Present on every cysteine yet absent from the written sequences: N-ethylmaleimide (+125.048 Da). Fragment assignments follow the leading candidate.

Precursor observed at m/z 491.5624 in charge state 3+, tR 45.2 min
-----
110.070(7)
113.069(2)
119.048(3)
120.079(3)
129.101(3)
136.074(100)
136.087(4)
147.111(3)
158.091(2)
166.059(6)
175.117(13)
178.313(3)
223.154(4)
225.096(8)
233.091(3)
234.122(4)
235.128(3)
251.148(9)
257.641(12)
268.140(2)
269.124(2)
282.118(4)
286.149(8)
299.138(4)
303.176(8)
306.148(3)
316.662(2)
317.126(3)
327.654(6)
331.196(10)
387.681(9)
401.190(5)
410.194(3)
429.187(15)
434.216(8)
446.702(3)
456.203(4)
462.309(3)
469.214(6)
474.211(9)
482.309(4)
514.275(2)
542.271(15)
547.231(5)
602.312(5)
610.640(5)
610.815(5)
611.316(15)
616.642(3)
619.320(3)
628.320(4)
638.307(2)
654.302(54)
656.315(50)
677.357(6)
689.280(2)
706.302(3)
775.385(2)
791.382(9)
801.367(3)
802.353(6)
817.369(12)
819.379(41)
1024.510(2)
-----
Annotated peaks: 175.117 = y1 +R | 303.176 = y2 +Q | 434.216 = y3 +M | 654.302 = y5 +YG | 327.654 = y5(2+) | 817.369 = y6 +Y | 225.096 = b2 +SH | 282.118 = b3 +G | 429.187 = b4 +F | 542.271 = b5 +I | 656.315 = b6 +N | 819.379 = b7 +Y | 410.194 = b7(2+) | 158.091 = y1-NH3 | 286.149 = y2-NH3 | 474.211 = y4-NH3 | 638.307 = b6-H2O | 801.367 = b7-H2O | 802.353 = b7-NH3 | 401.190 = b7-H2O(2+) | 514.275 = a5 | 628.320 = a6 | 791.382 = a7 | 317.126 = GMQ internal | 110.070 = H immonium | 120.079 = F immonium | 136.074 = Y immonium
Shortlist:
1. SHGFINYYGMQR	99%
Theoretical neutral mass: 1471.6667 Da | Precursor mass error: -0.9 ppm | Matched intensity: 70% | Backbone bonds with an ion: 9 of 11 | Order not shown by the fragments: S1-H2, Y8-G9

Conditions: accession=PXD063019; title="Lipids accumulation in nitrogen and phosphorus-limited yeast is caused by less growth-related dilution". The study covers Yarrowia lipolytica and Rhodotorula toruloides. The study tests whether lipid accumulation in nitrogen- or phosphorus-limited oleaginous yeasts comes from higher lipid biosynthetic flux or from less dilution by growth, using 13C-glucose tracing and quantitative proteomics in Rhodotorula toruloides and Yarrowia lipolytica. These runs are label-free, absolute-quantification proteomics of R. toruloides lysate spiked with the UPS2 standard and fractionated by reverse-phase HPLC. Sample details: strain: IFO0880; material: cells; method: label-free data-dependent acquisition, Orbitrap Fusion Lumos. For digestion, trypsin was used. The peptide ions were fragmented by HCD.